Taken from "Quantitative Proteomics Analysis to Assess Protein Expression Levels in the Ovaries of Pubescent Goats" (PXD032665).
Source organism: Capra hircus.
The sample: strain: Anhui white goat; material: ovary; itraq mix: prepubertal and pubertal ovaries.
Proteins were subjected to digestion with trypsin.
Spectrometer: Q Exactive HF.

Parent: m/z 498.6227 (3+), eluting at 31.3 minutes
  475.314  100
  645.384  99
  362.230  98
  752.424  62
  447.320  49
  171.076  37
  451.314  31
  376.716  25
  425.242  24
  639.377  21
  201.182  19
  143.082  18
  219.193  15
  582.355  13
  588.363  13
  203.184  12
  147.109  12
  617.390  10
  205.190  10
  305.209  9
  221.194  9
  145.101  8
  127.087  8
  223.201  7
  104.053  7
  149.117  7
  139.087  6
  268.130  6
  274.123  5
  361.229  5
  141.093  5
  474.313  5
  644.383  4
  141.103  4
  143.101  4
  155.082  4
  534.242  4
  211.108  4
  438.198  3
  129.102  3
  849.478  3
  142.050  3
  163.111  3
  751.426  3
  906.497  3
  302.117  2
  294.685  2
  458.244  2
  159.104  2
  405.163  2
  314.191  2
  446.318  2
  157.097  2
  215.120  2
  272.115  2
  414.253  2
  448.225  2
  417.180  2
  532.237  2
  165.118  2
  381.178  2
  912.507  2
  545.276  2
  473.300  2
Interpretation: [iTRAQ8plex]-GLP[Oxidation]GPP[Oxidation]GMK[iTRAQ8plex] - high
Elemental formula: C52[13C]14H112N16[15N]2O18S
Bonds covered: 8 of 8
Order not shown by the fragments: none
Fragment ions: {"b2+": 475.314, "b4+": 645.384, "b1+": 362.230, "y4+": 752.424, "a2+": 447.320, "int P[Oxidation]G": 171.076, "y1+": 451.314, "y4++": 376.716, "y5++": 425.242, "y3+": 639.377, "int P[Oxidation]G-CO": 143.082, "y2+": 582.355, "b3+": 588.363, "a4+": 617.390, "tag ion": 305.209, "int GP-CO": 127.087, "Imm-M": 104.053, "int P[Oxidation]GP": 268.130, "int GP": 155.082, "int PP[Oxidation]": 211.108, "int P[Oxidation]GPP[Oxidation]G": 438.198, "y5+": 849.478, "y6+": 906.497, "int P[Oxidation]GM": 302.117, "int P[Oxidation]GPP[Oxidation]": 381.178, "b7+": 912.507}